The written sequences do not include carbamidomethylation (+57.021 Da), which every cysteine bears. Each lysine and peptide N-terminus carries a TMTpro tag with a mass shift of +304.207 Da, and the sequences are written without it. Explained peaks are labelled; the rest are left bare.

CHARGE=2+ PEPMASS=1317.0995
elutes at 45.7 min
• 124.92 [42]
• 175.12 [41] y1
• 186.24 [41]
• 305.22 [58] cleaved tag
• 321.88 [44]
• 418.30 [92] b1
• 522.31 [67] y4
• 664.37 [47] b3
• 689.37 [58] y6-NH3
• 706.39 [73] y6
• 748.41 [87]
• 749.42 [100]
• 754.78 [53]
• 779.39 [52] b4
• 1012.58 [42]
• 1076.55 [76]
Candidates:
1. LMDDNDSENNQESMPSLSFR (0.90)
Chemical formula: C101[13C]7H170N28[15N]2O42S2; Theoretical neutral mass: 2632.1706 Da; Mass error: +5.3 ppm; Intensity explained: 50%; Cleavages seen: 6 of 19; Species: Mus musculus; Order not shown by the fragments: M2-D3, N5-M14, P15-S16, L17-F19

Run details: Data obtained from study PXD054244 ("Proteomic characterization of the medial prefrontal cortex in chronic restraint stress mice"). Sample: Mus musculus. Sample details: material: medial prefrontal cortex. Proteolytic enzyme: trypsin. Instrument for these spectra: Orbitrap Fusion Lumos.